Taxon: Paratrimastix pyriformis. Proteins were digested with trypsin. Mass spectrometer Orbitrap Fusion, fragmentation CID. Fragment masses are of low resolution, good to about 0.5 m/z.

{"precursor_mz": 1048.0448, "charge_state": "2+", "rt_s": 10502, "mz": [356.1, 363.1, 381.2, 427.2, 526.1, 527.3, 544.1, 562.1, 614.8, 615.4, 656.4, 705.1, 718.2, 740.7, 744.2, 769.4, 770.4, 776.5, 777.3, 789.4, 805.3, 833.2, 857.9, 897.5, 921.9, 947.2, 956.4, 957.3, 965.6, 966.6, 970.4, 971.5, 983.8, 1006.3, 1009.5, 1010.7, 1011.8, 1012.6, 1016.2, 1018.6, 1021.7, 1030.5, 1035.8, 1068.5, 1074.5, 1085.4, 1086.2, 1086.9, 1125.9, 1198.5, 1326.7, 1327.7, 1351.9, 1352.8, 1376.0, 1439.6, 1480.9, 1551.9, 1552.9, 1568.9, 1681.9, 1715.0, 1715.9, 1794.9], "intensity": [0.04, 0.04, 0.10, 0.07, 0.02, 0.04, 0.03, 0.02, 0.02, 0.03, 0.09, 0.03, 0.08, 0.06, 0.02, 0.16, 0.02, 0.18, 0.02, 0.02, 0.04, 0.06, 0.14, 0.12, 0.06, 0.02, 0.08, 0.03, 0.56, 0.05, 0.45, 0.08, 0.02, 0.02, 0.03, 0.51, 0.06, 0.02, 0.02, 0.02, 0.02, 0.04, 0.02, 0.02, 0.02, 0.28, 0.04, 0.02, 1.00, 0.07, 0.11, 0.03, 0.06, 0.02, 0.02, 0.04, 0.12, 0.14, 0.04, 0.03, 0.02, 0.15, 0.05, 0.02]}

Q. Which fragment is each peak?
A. y3 +QSF 381.2 | y5 +AY 615.4 | y6 +E 744.2 | y8 +PE 970.4 | y9 +D 1085.4 | y10 +L 1198.5 | y11 +Q 1326.7 | y12 +L 1439.6 | y13 +E 1568.9 | y14 +L 1681.9 | b4 656.4 | b5 +L 769.4 | b6 +Q 897.5 | b7 +L 1010.7 | b8 +D 1125.9 | b10 +PE 1351.9 | b11 +E 1480.9 | b12 +A 1551.9 | b13 +Y 1715.0 | y3-H2O 363.1 | b5 isotope 770.4 | y8 isotope 971.5 | b7 isotope 1011.8 | y11 isotope 1327.7 | b10 isotope 1352.8 | b12 isotope 1552.9 | b13 isotope 1715.9

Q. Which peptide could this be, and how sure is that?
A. [TMT6plex]-ALLELQLDPEEAYQSF
How sure: 0.99